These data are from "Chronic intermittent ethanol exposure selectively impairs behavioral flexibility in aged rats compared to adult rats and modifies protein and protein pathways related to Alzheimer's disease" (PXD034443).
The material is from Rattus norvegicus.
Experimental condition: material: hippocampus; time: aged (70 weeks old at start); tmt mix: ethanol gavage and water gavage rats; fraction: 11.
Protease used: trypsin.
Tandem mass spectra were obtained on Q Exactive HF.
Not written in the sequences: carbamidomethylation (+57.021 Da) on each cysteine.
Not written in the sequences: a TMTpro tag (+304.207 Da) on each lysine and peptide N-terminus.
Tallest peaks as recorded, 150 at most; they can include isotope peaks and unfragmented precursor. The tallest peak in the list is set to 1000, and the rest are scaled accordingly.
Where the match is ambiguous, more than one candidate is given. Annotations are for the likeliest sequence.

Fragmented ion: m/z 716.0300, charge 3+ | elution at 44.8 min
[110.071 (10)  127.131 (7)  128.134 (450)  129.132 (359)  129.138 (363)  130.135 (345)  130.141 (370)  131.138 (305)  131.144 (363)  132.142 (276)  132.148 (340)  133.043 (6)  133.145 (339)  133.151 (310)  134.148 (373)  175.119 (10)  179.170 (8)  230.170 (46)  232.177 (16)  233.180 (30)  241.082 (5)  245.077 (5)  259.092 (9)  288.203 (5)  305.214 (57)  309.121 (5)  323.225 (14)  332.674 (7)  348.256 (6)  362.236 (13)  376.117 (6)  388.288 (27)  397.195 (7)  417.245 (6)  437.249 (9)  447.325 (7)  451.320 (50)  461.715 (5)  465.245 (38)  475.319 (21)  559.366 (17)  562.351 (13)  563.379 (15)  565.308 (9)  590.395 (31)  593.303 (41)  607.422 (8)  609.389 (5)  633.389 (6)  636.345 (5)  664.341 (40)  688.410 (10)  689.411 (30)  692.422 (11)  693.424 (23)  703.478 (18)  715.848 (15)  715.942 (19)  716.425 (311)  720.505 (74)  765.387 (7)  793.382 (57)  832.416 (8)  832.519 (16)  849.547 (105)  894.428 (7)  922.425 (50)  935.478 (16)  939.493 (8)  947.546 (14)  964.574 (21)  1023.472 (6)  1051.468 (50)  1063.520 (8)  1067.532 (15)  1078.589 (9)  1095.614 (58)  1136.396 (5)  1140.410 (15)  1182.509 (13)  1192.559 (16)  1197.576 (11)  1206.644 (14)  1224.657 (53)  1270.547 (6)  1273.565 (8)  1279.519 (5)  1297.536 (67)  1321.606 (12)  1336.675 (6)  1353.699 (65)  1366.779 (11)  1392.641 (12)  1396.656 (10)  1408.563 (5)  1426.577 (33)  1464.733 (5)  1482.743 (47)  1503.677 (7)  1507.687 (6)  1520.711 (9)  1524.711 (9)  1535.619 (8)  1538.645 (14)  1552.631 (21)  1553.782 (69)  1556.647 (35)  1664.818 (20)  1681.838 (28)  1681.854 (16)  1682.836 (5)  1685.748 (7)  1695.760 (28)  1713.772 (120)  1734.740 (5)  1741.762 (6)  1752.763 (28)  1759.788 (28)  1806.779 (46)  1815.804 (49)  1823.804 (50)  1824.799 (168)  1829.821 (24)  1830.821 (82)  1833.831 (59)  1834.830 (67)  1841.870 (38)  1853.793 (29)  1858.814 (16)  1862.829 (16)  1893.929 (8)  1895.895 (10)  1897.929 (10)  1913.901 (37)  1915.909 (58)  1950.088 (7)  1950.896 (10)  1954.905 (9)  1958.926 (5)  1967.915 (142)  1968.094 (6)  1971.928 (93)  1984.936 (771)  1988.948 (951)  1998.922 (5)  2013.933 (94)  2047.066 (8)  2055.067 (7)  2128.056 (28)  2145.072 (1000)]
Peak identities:
y1: 451.32
y2: 607.42
y3: 720.51
y4: 849.55
y5: 964.57
y6: 1095.61
y7: 1224.66
y8: 1353.70
y9: 1482.74
y10: 1553.78
y11: 1681.84
b1: 465.25
b2: 593.30
b3: 664.34
b4: 793.38
b5: 922.43
b6: 1051.47
b7: 1182.51
b8: 1297.54
b9: 1426.58
b11: 1695.76
y2-17: 590.40
y3-17: 703.48
y4-17: 832.52
y5-17: 947.55
y6-17: 1078.59
y7-18: 1206.64
y8-17: 1336.68
y9-18: 1464.73
y11-17: 1664.82
y11-18(2+): 832.42
b8-18: 1279.52
b9-18: 1408.56
a1: 437.25
a2: 565.31
a3: 636.35
a4: 765.39
a5: 894.43
a6: 1023.47
imm C(cam): 133.04
intact tag: 305.21
reporter ion: 127.13
reporter ion: 128.13
reporter ion: 129.13
reporter ion: 129.14
reporter ion: 130.14
reporter ion: 130.14
reporter ion: 131.14
reporter ion: 131.14
reporter ion: 132.14
reporter ion: 132.15
reporter ion: 133.15
reporter ion: 133.15
reporter ion: 134.15
y11 13C: 1682.84
Possible identities:
- CQAEEEMDEIRK [99%]
Molecular formula: C76[13C]14H150N20[15N]4O31S2
Monoisotopic mass: 2145.0691 Da
Intensity explained: 52%
Bonds covered: 11 of 11
Observed mass: 2145.068 Da